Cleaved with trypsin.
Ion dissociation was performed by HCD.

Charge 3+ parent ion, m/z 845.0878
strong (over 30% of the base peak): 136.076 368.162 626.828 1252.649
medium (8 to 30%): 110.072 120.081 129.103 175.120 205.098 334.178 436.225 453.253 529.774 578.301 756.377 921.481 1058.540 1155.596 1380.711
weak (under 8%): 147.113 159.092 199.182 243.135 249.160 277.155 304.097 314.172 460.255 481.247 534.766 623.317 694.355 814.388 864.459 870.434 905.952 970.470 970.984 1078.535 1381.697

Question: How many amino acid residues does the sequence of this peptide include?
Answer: 24 residues in total.

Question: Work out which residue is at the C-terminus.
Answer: It is arginine (R).

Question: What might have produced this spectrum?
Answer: FGYLLEALDMGAPPHGGIAYGLDR, probability 99%

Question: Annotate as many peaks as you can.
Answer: 175.120 y1 +R, 460.255 y4 +GLD, 623.317 y5 +Y, 694.355 y6 +A, 864.459 y8 +GI, 921.481 y9 +G, 1058.540 y10 +H, 529.774 y10++, 1155.596 y11 +P, 578.301 y11++, 1252.649 y12 +P, 626.828 y12++, 1380.711 y14 +GA, 756.377 y15++ +M, 870.434 y17++ +LD, 905.952 y18++ +A, 970.470 y19++ +E, 205.098 b2 +FG, 368.162 b3 +Y, 481.247 b4 +L, 453.253 a4, 243.135 internal LE, 249.160 internal YL-CO, 277.155 internal YL, 304.097 internal DMG, 314.172 internal LEA, 334.178 internal GYL, 110.072 imm(H), 120.081 imm(F), 136.076 imm(Y)

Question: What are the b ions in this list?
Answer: b2, b3 and b4.

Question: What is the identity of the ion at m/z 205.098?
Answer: m/z 205.098 represents b2, namely the first 2 residues (FG), charge 1+.

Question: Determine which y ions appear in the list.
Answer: y1, y4, y5, y6, y8, y9, y10, y11, y12, y14, y15, y17, y18 and y19.

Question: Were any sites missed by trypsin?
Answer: No, none.